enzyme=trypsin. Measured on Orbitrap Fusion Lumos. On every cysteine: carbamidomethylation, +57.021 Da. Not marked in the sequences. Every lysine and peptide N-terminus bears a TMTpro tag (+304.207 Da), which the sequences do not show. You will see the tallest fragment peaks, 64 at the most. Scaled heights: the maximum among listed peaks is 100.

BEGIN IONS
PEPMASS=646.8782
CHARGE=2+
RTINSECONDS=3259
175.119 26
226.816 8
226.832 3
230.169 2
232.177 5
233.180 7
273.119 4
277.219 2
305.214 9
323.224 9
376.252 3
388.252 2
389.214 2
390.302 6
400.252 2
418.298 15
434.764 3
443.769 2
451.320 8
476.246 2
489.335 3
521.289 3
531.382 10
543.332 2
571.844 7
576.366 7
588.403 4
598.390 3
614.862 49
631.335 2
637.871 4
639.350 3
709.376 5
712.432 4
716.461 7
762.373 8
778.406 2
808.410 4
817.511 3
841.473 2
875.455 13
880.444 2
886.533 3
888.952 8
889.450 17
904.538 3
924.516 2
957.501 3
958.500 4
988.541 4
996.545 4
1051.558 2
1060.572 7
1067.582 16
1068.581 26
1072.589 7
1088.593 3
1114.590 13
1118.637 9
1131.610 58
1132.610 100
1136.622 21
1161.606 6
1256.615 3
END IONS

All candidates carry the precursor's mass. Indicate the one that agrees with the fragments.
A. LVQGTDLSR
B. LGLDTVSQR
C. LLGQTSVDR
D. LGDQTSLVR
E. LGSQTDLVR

C = LLGQTSVDR. The matched b and y ions number 4 for A, 5 for B, 12 for C, 4 for D and 4 for E.

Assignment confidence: 0.99
Peak annotations: 175.12 -> y1 | 273.12 -> y2-NH3 | 305.21 -> intact tag | 389.21 -> y3 | 390.30 -> a1 | 418.30 -> b1 | 476.25 -> y4 | 531.38 -> b2 | 588.40 -> b3 | 637.87 -> precursor-H2O++ | 716.46 -> b4 | 762.37 -> y7 | 817.51 -> b5 | 875.46 -> y8 | 886.53 -> b6-H2O | 904.54 -> b6 | 1118.64 -> b8